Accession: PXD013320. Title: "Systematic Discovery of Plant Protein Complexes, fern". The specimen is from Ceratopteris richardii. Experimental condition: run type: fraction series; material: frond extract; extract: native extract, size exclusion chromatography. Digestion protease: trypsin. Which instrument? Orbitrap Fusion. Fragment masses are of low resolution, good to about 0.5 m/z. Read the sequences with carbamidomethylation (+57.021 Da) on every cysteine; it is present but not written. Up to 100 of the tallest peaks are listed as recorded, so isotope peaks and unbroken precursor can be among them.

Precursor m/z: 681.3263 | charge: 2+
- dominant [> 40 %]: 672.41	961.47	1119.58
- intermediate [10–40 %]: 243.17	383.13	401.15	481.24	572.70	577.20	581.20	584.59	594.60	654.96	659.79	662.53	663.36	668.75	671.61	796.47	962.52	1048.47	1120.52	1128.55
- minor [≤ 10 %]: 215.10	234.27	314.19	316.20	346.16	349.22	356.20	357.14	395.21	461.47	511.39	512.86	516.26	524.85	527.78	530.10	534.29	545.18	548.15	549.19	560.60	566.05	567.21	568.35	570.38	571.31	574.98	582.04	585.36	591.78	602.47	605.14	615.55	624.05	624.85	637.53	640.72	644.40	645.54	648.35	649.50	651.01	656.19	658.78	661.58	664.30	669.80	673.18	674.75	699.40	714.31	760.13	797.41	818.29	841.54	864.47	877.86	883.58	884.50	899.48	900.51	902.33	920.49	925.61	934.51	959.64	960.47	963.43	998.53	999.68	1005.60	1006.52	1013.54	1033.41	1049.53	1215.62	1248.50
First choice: IEASPSEADIDSK [99%]
Molecular formula: C56H92N14O25
Calculated mass: 1360.6358 Da
Error: +1.6 ppm
Share of listed intensity explained: 51%
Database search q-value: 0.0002
Protein: Oxysterol-binding protein (KP509_17G013500, A0A8T2STT2)
Protein positions: 420-432
Neutral mass: 1360.638 Da
Order not fixed by the main ion series: D9-I10
Peaks accounted for: 215.10 is a2, 234.27 is y2, 243.17 is b2, 314.19 is b3, 349.22 is y3, 383.13 is b4-H2O, 401.15 is b4, 481.24 is y9++ or b5-NH3, 577.20 is y5, 585.36 is b6, 648.35 is y6, 649.50 is y6 13C, 672.41 is p-H2O++, 714.31 is b7, 864.47 is y8, 961.47 is y9, 962.52 is y9 13C, 1013.54 is b10, 1048.47 is y10, 1049.53 is y10 13C, 1119.58 is y11, 1120.52 is y11 13C, 1128.55 is b11, 1215.62 is b12, 1248.50 is y12